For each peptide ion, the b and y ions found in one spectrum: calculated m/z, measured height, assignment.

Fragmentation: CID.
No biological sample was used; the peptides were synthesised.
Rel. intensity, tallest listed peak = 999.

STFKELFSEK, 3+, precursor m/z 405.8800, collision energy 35
-----
1. 147.113|16 = y1
2. 182.097|5 = y3++
3. 189.087|101 = b2
4. 232.629|1 = b4++
5. 255.632|51 = y4++
6. 276.155|18 = y2
7. 297.150|9 = b5++
8. 312.174|21 = y5++
9. 336.155|8 = b3
10. 353.692|51 = b6++
11. 363.187|137 = y3
12. 376.695|4 = y6++
13. 427.226|39 = b7++
14. 440.742|35 = y7++
15. 464.250|6 = b4
16. 470.742|6 = b8++
17. 510.256|142 = y4
18. 514.277|999 = y8++
19. 535.264|27 = b9++
20. 564.800|33 = y9++
21. 593.293|25 = b5
22. 623.340|12 = y5
23. 706.377|41 = b6
24. 752.383|12 = y6
25. 853.445|2 = b7
26. 880.477|1 = y7
27. 940.477|1 = b8
-----

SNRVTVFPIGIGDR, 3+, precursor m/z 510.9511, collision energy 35
-----
1. 174.087|1 = y3++
2. 175.119|15 = y1
3. 202.082|2 = b2
4. 229.130|5 = b4++
5. 230.629|4 = y4++
6. 259.140|6 = y5++
7. 290.146|16 = y2
8. 329.188|19 = b6++
9. 347.167|142 = y3
10. 358.183|17 = b3
11. 364.208|999 = y7++
12. 402.722|290 = b7++
13. 437.743|253 = y8++
14. 451.248|196 = b8++
15. 457.252|31 = b4
16. 460.251|87 = y4
17. 487.277|26 = y9++
18. 517.273|376 = y5
19. 536.301|160 = b10++
20. 537.801|13 = y10++
21. 558.299|17 = b5
22. 587.335|8 = y11++
23. 592.843|213 = b11++
24. 621.354|30 = b12++
25. 630.357|87 = y6
26. 657.368|170 = b6
27. 665.385|25 = y12++
28. 678.867|13 = b13++
29. 722.407|9 = y13++
30. 727.410|386 = y7
31. 804.436|391 = b7
32. 874.478|32 = y8
33. 901.489|1 = b8
34. 973.547|2 = y9
35. 1014.573|2 = b9
36. 1071.595|4 = b10
-----

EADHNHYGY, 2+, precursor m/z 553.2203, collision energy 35
-----
1. 182.081|197 = y1
2. 201.087|12 = b2
3. 227.090|2 = b4++
4. 239.103|284 = y2
5. 270.116|8 = y4++
6. 284.112|1 = b5++
7. 316.114|16 = b3
8. 327.138|29 = y5++
9. 352.641|85 = b6++
10. 395.667|268 = y6++
11. 402.166|419 = y3
12. 434.173|624 = b7++
13. 462.683|999 = b8++
14. 488.699|191 = y8++
15. 539.225|116 = y4
16. 567.216|40 = b5
17. 653.268|211 = y5
18. 704.275|590 = b6
19. 790.327|117 = y6
20. 867.338|131 = b7
21. 905.354|130 = y7
22. 924.359|62 = b8
23. 976.391|11 = y8
-----

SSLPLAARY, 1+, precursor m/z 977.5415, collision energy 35
-----
1. 288.155|5 = b3
2. 338.182|42 = y2
3. 385.208|27 = b4
4. 409.219|71 = y3
5. 480.257|117 = y4
6. 498.292|32 = b5
7. 569.329|74 = b6
8. 593.341|17 = y5
9. 640.366|62 = b7
10. 690.393|326 = y6
11. 796.468|999 = b8
12. 803.477|133 = y7
13. 890.509|39 = y8
-----

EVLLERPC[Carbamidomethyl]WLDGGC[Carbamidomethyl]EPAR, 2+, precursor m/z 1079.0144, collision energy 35
-----
1. 342.202|6 = b3
2. 343.209|62 = y3
3. 455.286|7 = b4
4. 472.251|10 = y4
5. 584.329|6 = b5
6. 592.300|1 = b9++
7. 632.282|7 = y5
8. 660.777|2 = y11++
9. 689.304|12 = y6
10. 706.356|2 = b11++
11. 740.430|51 = b6
12. 746.325|999 = y7
13. 763.377|5 = b13++
14. 787.354|158 = y13++
15. 837.483|6 = b7
16. 843.392|5 = b14++
17. 851.875|6 = y14++
18. 861.352|48 = y8
19. 907.914|4 = b15++
20. 908.417|11 = y15++
21. 964.959|11 = y16++
22. 974.436|17 = y9
23. 997.514|7 = b8
24. 1014.493|145 = y17++
25. 1160.515|24 = y10
26. 1183.593|12 = b9
27. 1296.677|35 = b10
28. 1320.546|14 = y11
29. 1411.704|818 = b11
30. 1417.599|176 = y12
31. 1468.725|17 = b12
32. 1525.747|15 = b13
33. 1573.700|2 = y13
34. 1685.777|22 = b14
35. 1702.742|2 = y14
36. 1814.820|84 = b15
37. 1815.827|70 = y15
38. 1911.873|1 = b16
39. 1982.910|18 = b17
-----

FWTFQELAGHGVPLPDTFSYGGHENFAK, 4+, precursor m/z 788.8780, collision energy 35
-----
1. 240.134|2 = y4++
2. 249.126|1 = y6+++
3. 268.133|1 = y7+++
4. 287.140|1 = y8+++
5. 334.155|139 = b2
6. 341.495|4 = y9+++
7. 365.218|3 = y3
8. 370.505|1 = y10+++
9. 373.185|4 = y6++
10. 419.528|4 = y11+++
11. 430.206|6 = y8++
12. 435.203|22 = b3
13. 453.211|1 = y12+++
14. 479.261|10 = y4
15. 491.553|1 = y13+++
16. 511.738|51 = y9++
17. 523.904|19 = y14+++
18. 555.254|16 = y10++
19. 561.599|8 = y15+++
20. 582.271|6 = b4
21. 593.949|114 = y16+++
22. 608.304|14 = y5
23. 609.291|17 = b10++
24. 628.788|39 = y11++
25. 637.801|40 = b11++
26. 679.312|106 = y12++
27. 687.336|163 = b12++
28. 691.666|37 = y19+++
29. 710.673|63 = y20+++
30. 734.352|96 = y21+++
31. 735.862|16 = b13++
32. 736.826|11 = y13++
33. 745.363|50 = y6
34. 772.047|66 = y22+++
35. 792.404|1 = b14++
36. 802.384|18 = y7
37. 815.061|92 = y23+++
38. 839.372|11 = b6
39. 841.894|9 = y15++
40. 849.069|4 = b23+++
41. 859.406|47 = y8
42. 890.420|999 = y16++
43. 898.444|12 = b16++
44. 906.770|230 = y25+++
45. 939.955|27 = y17++
46. 948.968|7 = b17++
47. 952.456|14 = b7
48. 968.465|63 = y18++
49. 979.121|6 = b26+++
50. 1002.800|376 = b27+++
51. 1022.469|39 = y9
52. 1022.502|39 = b18++
53. 1023.493|43 = b8
54. 1036.995|16 = y19++
55. 1065.506|21 = y20++
56. 1066.018|21 = b19++
57. 1080.515|4 = b9
58. 1101.024|11 = y21++
59. 1109.501|33 = y10
60. 1147.549|3 = b20++
61. 1157.566|1 = y22++
62. 1176.060|1 = b21++
63. 1217.574|1 = b10
64. 1256.569|9 = y11
65. 1273.100|1 = b23++
66. 1274.595|4 = b11
67. 1357.617|5 = y12
68. 1359.651|2 = y25++
69. 1373.664|29 = b12
70. 1472.644|3 = y13
71. 1569.697|6 = y14
72. 1583.801|1 = b14
73. 1682.781|1 = y15
74. 1779.834|1 = y16
-----

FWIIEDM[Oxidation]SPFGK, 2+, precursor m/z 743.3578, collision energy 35
-----
1. 334.155|611 = b2
2. 351.203|16 = y3
3. 399.179|1 = y7++
4. 447.239|355 = b3
5. 448.255|248 = y4
6. 520.242|1 = y9++
7. 535.287|134 = y5
8. 560.323|127 = b4
9. 576.784|104 = y10++
10. 669.824|60 = y11++
11. 682.323|117 = y6
12. 689.366|132 = b5
13. 797.350|314 = y7
14. 804.393|53 = b6
15. 926.392|677 = y8
16. 951.428|92 = b7
17. 1038.460|139 = b8
18. 1039.476|999 = y9
19. 1135.513|19 = b9
20. 1152.561|748 = y10
21. 1282.581|106 = b10
22. 1338.640|4 = y11
23. 1339.603|49 = b11
-----